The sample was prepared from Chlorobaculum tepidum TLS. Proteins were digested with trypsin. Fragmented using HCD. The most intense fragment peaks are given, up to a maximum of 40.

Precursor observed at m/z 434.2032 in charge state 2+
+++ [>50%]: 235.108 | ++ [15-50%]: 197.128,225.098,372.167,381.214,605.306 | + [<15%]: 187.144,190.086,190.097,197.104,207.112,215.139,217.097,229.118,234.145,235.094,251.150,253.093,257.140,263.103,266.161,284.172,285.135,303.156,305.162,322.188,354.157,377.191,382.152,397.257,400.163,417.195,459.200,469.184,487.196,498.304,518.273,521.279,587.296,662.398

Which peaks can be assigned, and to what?
234.145  y2
381.214  y3
518.273  y4
605.306  y5
303.156  y5++
263.103  b2
487.196  b4
587.296  y5-H2O
469.184  b4-H2O
235.094  b4-H2O++
235.108  a2
459.200  a4
197.104  internal-SH-CO
225.098  internal-SH
257.140  internal-HF-CO
285.135  internal-HF
354.157  internal-FSH-H2O
372.167  internal-FSH

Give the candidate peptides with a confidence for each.
DFSHFSK
Conf.: high

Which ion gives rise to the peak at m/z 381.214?
Assignment for m/z 381.214: y3, i.e. the last 3 residues (FSK), charge 1+.

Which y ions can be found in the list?
y2, y3, y4 and y5.

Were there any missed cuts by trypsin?
No, none.